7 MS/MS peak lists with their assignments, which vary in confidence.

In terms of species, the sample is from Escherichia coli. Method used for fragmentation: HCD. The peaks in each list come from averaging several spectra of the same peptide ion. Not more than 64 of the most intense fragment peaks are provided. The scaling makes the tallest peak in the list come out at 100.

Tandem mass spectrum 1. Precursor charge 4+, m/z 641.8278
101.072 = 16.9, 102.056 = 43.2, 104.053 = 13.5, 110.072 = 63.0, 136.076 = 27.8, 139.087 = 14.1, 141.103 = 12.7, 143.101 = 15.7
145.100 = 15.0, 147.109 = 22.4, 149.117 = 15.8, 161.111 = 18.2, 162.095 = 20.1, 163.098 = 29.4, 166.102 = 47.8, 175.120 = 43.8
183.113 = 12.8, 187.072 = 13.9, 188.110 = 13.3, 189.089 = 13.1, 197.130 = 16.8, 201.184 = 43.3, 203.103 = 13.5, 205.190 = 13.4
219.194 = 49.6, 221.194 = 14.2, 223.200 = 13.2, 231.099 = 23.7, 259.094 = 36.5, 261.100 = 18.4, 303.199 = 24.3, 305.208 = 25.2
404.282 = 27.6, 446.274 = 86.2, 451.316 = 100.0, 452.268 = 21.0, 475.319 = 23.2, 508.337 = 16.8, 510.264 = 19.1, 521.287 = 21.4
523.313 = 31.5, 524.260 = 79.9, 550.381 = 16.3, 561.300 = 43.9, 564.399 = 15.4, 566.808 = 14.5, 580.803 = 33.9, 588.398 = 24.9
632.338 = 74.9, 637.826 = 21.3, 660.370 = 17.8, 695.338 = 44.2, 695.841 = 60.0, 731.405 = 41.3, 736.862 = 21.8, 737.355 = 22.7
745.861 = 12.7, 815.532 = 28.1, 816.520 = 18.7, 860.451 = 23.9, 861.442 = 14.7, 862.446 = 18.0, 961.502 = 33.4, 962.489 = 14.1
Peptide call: [+304.2054]-FAHSN[+0.9840]GQLNDTLTEVADGTLR 0.99
Formula: C102[13C]7H174N31[15N]O39; Intensity explained: 52%; From protein: NADPH:quinone oxidoreductase MdaB (mdaB, P0AEY5); Taxon: Escherichia coli
Labelled peaks:
| m/z | ion |
|---|---|
| 175.120 | y1 |
| 446.274 | y4 |
| 561.300 | y5 |
| 632.338 | y6 |
| 731.405 | y7 |
| 860.451 | y8 |
| 961.502 | y9 |
| 523.313 | b2 |
| 660.370 | b3 |
| 862.446 | b5 |
| 524.260 | b7 2+ |
| 580.803 | b8 2+ |
| 637.826 | b9 2+ |
| 695.338 | b10 2+ |
| 745.861 | b11 2+ |
| 736.862 | b11-H2O 2+ |
| 737.355 | b11-NH3 2+ |
| 187.072 | int. AD |
| 203.103 | int. TE-CO |
| 231.099 | int. TE |
| 101.072 | immonium Q |
| 102.056 | immonium E |
| 110.072 | immonium H |
| 305.208 | cleaved tag |
| 695.841 | b10 2+ iso1 |
| 861.442 | y8 iso1 |
| 962.489 | y9 iso1 |

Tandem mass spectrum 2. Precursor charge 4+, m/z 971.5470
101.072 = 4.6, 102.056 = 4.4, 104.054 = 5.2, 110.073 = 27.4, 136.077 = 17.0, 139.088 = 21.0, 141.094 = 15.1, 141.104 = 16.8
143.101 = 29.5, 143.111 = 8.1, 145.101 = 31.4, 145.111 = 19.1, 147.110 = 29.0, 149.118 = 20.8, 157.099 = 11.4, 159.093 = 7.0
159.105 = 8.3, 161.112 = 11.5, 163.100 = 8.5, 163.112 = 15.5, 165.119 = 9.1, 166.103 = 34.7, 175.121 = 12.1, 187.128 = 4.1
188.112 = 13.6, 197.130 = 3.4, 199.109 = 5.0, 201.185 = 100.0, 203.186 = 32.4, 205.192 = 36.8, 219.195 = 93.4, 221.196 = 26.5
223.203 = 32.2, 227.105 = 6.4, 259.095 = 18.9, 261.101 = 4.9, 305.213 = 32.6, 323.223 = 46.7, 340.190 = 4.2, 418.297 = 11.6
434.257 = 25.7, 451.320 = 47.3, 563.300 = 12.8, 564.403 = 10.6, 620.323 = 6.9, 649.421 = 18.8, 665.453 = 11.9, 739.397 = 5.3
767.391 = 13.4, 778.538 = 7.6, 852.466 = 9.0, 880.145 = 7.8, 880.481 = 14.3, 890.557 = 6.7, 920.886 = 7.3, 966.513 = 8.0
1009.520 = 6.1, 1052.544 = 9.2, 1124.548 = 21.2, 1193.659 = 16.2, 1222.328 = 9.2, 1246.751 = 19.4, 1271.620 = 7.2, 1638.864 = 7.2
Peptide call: [+304.2054]-EEGFIEDFK[+304.2054]VEGDTK[+304.2054]PELELTLK[+304.2054] 0.99
Formula: C148[13C]28H284N38[15N]4O54; Intensity explained: 25%; From protein: Small ribosomal subunit protein uS8 (rpsH, P0A7W7); Taxon: Escherichia coli
Labelled peaks:
| m/z | ion |
|---|---|
| 451.320 | y1 |
| 564.403 | y2 |
| 665.453 | y3 |
| 778.538 | y4 |
| 1246.751 | y8 |
| 890.557 | y10 2+ |
| 434.257 | b1 |
| 563.300 | b2 |
| 620.323 | b3 |
| 767.391 | b4 |
| 880.481 | b5 |
| 1009.520 | b6 |
| 1124.548 | b7 |
| 1271.620 | b8 |
| 852.466 | b9 2+ |
| 966.513 | b11 2+ |
| 1052.544 | b13 2+ |
| 739.397 | a4 |
| 340.190 | int. PEL |
| 102.056 | immonium E |
| 305.213 | cleaved tag |

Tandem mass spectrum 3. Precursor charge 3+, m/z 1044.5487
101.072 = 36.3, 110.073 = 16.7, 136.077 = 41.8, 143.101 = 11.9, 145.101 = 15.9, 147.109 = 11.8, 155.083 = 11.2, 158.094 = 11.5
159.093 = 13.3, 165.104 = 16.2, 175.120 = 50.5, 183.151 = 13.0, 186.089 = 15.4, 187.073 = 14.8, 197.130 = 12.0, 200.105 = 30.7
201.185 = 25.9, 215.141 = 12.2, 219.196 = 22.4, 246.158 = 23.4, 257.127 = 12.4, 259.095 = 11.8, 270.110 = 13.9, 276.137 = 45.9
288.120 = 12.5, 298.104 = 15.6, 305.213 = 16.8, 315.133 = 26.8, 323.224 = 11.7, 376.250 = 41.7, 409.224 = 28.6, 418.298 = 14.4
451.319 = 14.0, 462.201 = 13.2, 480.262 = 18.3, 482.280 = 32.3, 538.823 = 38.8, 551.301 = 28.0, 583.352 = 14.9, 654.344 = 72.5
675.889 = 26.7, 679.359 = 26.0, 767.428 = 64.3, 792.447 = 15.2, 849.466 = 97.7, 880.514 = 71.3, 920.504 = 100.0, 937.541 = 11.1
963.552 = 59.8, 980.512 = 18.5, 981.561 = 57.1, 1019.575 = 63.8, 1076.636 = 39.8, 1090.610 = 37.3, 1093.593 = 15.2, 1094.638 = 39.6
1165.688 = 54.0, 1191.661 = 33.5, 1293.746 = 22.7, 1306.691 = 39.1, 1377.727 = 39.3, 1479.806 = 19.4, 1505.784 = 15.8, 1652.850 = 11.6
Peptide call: [+304.2054]-AYDLLTLAQGEFQADTAVAGLQAAYAR 0.99
Formula: C133[13C]7H219N36[15N]O44; Intensity explained: 79%; From protein: 2,3-bisphosphoglycerate-independent phosphoglycerate mutase (gpmI, P37689); Taxon: Escherichia coli
Labelled peaks:
| m/z | ion |
|---|---|
| 175.120 | y1 |
| 246.158 | y2 |
| 409.224 | y3 |
| 480.262 | y4 |
| 551.301 | y5 |
| 679.359 | y6 |
| 792.447 | y7 |
| 849.466 | y8 |
| 920.504 | y9 |
| 1019.575 | y10 |
| 1090.610 | y11 |
| 1191.661 | y12 |
| 1306.691 | y13 |
| 1377.727 | y14 |
| 1505.784 | y15 |
| 1652.850 | y16 |
| 376.250 | b1 |
| 654.344 | b3 |
| 767.428 | b4 |
| 880.514 | b5 |
| 981.561 | b6 |
| 1094.638 | b7 |
| 1165.688 | b8 |
| 1293.746 | b9 |
| 1479.806 | b11 |
| 158.094 | y1-NH3 |
| 963.552 | b6-H2O |
| 1076.636 | b7-H2O |
| 186.089 | int. QG |
| 187.073 | int. GE |
| 197.130 | int. LT-H2O |
| 200.105 | int. AQ |
| 215.141 | int. LT |
| 257.127 | int. AQG |
| 270.110 | int. ADT-H2O |
| 276.137 | int. FQ |
| 288.120 | int. ADT |
| 315.133 | int. QGE |
| 462.201 | int. QGEF |
| 101.072 | immonium Q |
| 136.077 | immonium Y |
| 305.213 | cleaved tag |

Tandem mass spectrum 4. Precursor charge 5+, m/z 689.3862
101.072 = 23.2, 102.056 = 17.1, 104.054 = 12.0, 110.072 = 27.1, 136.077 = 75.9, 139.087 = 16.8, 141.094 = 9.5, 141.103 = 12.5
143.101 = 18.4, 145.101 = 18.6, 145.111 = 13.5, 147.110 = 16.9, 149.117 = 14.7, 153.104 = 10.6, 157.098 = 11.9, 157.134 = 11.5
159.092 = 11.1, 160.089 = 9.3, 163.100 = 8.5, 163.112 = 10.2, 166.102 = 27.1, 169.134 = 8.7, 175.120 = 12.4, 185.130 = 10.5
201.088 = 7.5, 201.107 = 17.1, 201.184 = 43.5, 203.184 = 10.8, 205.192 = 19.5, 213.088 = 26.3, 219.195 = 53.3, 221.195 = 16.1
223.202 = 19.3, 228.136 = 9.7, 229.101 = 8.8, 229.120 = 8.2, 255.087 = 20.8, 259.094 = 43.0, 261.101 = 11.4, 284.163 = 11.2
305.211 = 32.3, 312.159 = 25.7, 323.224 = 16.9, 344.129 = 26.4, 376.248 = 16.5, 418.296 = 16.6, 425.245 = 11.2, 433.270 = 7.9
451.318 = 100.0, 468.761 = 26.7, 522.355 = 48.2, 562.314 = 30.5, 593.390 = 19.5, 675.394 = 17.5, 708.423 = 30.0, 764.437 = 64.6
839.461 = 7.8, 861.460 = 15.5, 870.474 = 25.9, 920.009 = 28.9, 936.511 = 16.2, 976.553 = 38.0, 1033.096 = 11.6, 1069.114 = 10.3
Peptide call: [+304.2054]-GAELAN[+0.9840]SFK[+304.2054]PDVIIALGGGSPMDAAK[+304.2054] 0.99
Formula: C132[13C]21H252N37[15N]3O46S; Intensity explained: 45%; From protein: Bifunctional aldehyde-alcohol dehydrogenase AdhE (adhE, P0A9Q7); Taxon: Escherichia coli
Labelled peaks:
| m/z | ion |
|---|---|
| 451.318 | y1 |
| 522.355 | y2 |
| 593.390 | y3 |
| 708.423 | y4 |
| 839.461 | y5 |
| 936.511 | y6 |
| 468.761 | y6 2+ |
| 433.270 | b2 |
| 562.314 | b3 |
| 675.394 | b4 |
| 861.460 | b6 |
| 764.437 | b9 2+ |
| 870.474 | b11 2+ |
| 920.009 | b12 2+ |
| 976.553 | b13 2+ |
| 1033.096 | b14 2+ |
| 228.136 | int. LGG |
| 312.159 | int. PDV |
| 344.129 | int. PMD |
| 425.245 | int. PDVI |
| 102.056 | immonium E |
| 104.054 | immonium M |
| 305.211 | cleaved tag |

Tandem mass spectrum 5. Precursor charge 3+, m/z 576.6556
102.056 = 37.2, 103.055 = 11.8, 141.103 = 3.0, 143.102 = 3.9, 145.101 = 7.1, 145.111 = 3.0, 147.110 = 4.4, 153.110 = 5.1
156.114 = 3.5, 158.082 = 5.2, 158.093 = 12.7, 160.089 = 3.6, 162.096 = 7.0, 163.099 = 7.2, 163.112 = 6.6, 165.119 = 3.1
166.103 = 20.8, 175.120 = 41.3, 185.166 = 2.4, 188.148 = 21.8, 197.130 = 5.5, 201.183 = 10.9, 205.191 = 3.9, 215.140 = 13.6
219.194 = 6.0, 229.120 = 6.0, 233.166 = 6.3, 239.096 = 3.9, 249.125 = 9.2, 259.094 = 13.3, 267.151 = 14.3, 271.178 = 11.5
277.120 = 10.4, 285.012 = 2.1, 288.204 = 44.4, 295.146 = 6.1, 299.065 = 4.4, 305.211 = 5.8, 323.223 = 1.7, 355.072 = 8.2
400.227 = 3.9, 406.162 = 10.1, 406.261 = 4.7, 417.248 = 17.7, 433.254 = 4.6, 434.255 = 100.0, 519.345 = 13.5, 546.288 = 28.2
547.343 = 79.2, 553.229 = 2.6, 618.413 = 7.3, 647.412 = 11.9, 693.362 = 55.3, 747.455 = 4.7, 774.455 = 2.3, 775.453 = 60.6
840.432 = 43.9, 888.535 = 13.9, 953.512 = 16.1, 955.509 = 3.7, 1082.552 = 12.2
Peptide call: [+304.2054]-ELVELFFEEIR 0.99
Formula: C74[13C]7H126N17[15N]O23; Intensity explained: 77%; From protein: Integration host factor subunit alpha (ihfA, P0A6X7); Taxon: Escherichia coli
Labelled peaks:
| m/z | ion |
|---|---|
| 175.120 | y1 |
| 288.204 | y2 |
| 417.248 | y3 |
| 546.288 | y4 |
| 693.362 | y5 |
| 840.432 | y6 |
| 953.512 | y7 |
| 1082.552 | y8 |
| 434.255 | b1 |
| 547.343 | b2 |
| 775.453 | b4 |
| 888.535 | b5 |
| 158.093 | y1-NH3 |
| 271.178 | y2-NH3 |
| 400.227 | y3-NH3 |
| 406.261 | a1 |
| 519.345 | a2 |
| 618.413 | a3 |
| 747.455 | a4 |
| 229.120 | int. VE |
| 249.125 | int. FE-CO |
| 259.094 | int. EE |
| 267.151 | int. FF-CO |
| 277.120 | int. FE |
| 295.146 | int. FF |
| 406.162 | int. FEE |
| 553.229 | int. FFEE |
| 102.056 | immonium E |
| 305.211 | cleaved tag |

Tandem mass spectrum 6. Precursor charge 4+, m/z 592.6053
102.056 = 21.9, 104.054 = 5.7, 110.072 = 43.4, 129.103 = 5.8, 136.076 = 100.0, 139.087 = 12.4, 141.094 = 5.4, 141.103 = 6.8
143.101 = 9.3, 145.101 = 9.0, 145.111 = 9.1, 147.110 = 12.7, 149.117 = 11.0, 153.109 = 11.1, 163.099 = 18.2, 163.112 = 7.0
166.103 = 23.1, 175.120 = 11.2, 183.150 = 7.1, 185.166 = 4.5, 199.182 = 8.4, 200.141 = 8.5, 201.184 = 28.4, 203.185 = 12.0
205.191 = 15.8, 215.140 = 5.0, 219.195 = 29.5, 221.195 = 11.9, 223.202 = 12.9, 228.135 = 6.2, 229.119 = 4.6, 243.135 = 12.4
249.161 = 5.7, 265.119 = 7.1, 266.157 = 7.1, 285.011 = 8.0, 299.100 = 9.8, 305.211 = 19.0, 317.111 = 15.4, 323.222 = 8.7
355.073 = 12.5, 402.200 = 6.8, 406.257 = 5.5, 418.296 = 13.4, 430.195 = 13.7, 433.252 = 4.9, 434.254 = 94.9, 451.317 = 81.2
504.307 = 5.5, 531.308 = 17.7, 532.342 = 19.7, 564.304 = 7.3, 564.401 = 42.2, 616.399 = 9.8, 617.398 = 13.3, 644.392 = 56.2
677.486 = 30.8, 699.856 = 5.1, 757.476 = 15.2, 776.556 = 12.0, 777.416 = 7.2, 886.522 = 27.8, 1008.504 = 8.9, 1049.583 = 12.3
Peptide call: [+304.2054]-EPIIEYLNSN[+0.9840]IVLLK[+304.2054] 0.50; alternatively [+304.2054]-EPIIEYLN[+0.9840]SNIVLLK[+304.2054] 0.50
Same sequence; the site is what is uncertain.
From protein: Aconitate hydratase B (acnB, P36683); Taxon: Escherichia coli
Labelled peaks (best match):
| m/z | ion |
|---|---|
| 451.317 | y1 |
| 564.401 | y2 |
| 677.486 | y3 |
| 776.556 | y4 |
| 434.254 | b1 |
| 531.308 | b2 |
| 644.392 | b3 |
| 757.476 | b4 |
| 886.522 | b5 |
| 1049.583 | b6 |
| 406.257 | a1 |
| 616.399 | a3 |
| 200.141 | int. LN-CO |
| 215.140 | int. IE-CO |
| 228.135 | int. LN |
| 229.119 | int. N[+0.9840]I |
| 243.135 | int. IE |
| 299.100 | int. NSN[+0.9840]-H2O |
| 317.111 | int. NSN[+0.9840] |
| 430.195 | int. LNSN[+0.9840] |
| 102.056 | immonium E |
| 136.076 | immonium Y |
| 305.211 | cleaved tag |

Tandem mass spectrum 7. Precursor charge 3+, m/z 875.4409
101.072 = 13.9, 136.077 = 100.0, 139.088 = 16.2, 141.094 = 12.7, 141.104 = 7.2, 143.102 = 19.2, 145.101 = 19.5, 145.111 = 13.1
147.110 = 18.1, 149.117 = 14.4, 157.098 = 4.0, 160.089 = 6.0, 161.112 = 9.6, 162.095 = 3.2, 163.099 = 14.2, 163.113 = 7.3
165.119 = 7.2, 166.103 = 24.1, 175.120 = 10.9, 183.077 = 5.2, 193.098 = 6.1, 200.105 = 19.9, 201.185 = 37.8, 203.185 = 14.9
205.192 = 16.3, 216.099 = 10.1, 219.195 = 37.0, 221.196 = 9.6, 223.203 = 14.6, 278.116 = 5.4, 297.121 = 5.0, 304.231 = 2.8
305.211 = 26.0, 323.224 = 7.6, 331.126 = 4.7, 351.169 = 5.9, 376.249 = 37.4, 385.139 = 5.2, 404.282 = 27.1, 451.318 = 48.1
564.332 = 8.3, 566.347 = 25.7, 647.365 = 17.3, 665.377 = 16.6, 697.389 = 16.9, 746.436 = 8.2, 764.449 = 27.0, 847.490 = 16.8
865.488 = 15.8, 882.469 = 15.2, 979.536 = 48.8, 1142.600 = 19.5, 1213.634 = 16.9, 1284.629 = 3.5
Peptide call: [+304.2054]-ATSTVTGGYAQSDAQGQMN[+0.9840]K[+304.2054] 0.99
Formula: C95[13C]14H178N30[15N]2O40S; Intensity explained: 56%; From protein: Outer membrane protein X (ompX, P0A917); Taxon: Escherichia coli
Labelled peaks:
| m/z | ion |
|---|---|
| 451.318 | y1 |
| 566.347 | y2 |
| 697.389 | y3 |
| 882.469 | y5 |
| 376.249 | b1 |
| 564.332 | b3 |
| 665.377 | b4 |
| 764.449 | b5 |
| 865.488 | b6 |
| 979.536 | b8 |
| 1142.600 | b9 |
| 1213.634 | b10 |
| 647.365 | b4-H2O |
| 746.436 | b5-H2O |
| 847.490 | b6-H2O |
| 200.105 | int. AQ |
| 216.099 | int. QS |
| 278.116 | int. GGY |
| 331.126 | int. QSD |
| 101.072 | immonium Q |
| 136.077 | immonium Y |
| 305.211 | cleaved tag |